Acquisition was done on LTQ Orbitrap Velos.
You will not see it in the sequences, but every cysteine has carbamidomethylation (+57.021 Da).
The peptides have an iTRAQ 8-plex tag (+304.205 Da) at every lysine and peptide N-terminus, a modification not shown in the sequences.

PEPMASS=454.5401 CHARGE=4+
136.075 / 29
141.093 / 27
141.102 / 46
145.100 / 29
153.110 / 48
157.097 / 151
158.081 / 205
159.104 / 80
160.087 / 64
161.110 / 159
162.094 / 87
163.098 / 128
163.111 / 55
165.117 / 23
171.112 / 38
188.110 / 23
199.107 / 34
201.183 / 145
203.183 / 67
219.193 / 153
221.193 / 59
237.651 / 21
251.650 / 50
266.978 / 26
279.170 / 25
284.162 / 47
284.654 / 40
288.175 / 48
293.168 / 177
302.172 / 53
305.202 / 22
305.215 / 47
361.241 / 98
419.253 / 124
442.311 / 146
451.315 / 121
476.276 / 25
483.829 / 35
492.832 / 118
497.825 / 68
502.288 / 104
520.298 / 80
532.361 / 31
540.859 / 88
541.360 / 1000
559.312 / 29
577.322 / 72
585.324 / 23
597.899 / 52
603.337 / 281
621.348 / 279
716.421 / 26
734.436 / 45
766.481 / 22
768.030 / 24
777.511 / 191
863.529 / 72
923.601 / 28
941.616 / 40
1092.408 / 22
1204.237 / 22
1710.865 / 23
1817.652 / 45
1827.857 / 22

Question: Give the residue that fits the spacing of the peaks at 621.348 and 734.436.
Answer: With a residue mass of 113.084, leucine or isoleucine (L/I) matches the gap of 113.088.

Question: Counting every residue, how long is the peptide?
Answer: 8 amino acid residues.

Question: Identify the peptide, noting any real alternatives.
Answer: NTTIPTKK (0.99)

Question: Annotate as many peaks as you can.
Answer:
| m/z | ion |
|---|---|
| 171.112 | int PT-CO |
| 199.107 | int PT |
| 305.215 | intact tag |
| 361.241 | y4+++ |
| 419.253 | b1 |
| 442.311 | y2++ |
| 451.315 | y1 |
| 483.829 | y3-H2O++ |
| 492.832 | y3++ |
| 502.288 | b2-H2O |
| 520.298 | b2 |
| 532.361 | y4-H2O++ |
| 541.360 | y4++ |
| 597.899 | y5++ |
| 603.337 | b3-H2O |
| 621.348 | b3 |
| 716.421 | b4-H2O |
| 734.436 | b4 |

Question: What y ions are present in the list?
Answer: y1, y2, y3, y4 and y5.

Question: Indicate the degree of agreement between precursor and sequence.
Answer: The deviation from the calculated m/z of 454.5421 is -4.4 ppm.